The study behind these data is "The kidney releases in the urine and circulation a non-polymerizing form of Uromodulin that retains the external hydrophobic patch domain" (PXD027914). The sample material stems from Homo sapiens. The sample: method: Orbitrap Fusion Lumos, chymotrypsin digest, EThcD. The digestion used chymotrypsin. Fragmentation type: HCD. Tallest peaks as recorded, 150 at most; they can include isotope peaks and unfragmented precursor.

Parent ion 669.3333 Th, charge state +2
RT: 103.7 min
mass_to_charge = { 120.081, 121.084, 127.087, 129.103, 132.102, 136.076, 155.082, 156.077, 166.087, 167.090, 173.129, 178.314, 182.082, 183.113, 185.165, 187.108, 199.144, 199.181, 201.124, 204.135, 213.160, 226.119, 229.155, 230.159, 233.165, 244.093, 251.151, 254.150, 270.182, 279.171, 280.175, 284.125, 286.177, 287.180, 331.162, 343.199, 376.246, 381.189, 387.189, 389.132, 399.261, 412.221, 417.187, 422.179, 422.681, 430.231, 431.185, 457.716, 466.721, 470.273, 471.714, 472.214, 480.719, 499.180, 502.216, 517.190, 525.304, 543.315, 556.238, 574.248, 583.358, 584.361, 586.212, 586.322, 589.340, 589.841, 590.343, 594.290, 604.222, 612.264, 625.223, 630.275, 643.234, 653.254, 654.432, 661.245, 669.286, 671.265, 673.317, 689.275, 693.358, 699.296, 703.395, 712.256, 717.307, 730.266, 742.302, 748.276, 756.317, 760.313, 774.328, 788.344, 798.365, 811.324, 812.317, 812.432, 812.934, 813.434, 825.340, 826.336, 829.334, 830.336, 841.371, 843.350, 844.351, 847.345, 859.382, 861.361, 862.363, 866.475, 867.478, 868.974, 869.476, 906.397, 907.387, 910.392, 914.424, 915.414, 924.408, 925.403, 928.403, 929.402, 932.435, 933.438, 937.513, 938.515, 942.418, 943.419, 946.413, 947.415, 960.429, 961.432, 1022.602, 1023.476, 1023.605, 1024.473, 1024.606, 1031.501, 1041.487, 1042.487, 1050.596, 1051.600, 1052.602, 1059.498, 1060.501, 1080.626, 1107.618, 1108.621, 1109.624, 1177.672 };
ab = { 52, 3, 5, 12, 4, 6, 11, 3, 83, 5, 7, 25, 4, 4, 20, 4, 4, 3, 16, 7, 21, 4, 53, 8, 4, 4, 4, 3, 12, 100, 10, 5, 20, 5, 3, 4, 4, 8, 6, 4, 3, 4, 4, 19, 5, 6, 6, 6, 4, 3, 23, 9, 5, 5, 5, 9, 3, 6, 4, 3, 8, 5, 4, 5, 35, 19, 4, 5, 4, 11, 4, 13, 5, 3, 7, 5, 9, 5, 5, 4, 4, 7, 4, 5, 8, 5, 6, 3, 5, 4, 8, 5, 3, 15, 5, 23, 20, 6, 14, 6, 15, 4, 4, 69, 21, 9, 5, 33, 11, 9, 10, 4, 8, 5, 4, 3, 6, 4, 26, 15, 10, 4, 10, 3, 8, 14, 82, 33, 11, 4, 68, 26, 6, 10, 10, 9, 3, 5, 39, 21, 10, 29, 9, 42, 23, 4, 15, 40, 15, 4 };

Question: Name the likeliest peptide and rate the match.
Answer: LSADDQSGSVVIF
Reliability: almost certain, 99%

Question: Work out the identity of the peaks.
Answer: 120.081 immonium F; 121.084 immonium F+i; 166.087 y1; 167.090 y1+i; 173.129 a2; 183.113 b2-H2O; 185.165 int(VI-CO); 187.108 int(SV); 199.144 int(VV); 201.124 b2; 213.160 int(VI); 244.093 int(DQ); 254.150 b3-H2O; 279.171 y2; 280.175 y2+i; 286.177 int(SVV); 287.180 int(SVV)+i; 331.162 int(SGSV); 343.199 int(GSVV); 387.189 b4; 389.132 int(SADD); 399.261 int(SVVI); 502.216 b5; 612.264 b6-H2O; 630.275 b6; 699.296 b7-H2O; 717.307 b7; 756.317 b8-H2O; 774.328 b8; 843.350 b9-H2O; 844.351 b9-H2O+i; 861.361 b9; 862.363 b9+i; 932.435 a10; 933.438 a10+i; 942.418 b10-H2O; 943.419 b10-H2O+i; 960.429 b10; 961.432 b10+i; 1031.501 a11; 1041.487 b11-H2O; 1042.487 b11-H2O+i; 1059.498 b11; 1060.501 b11+i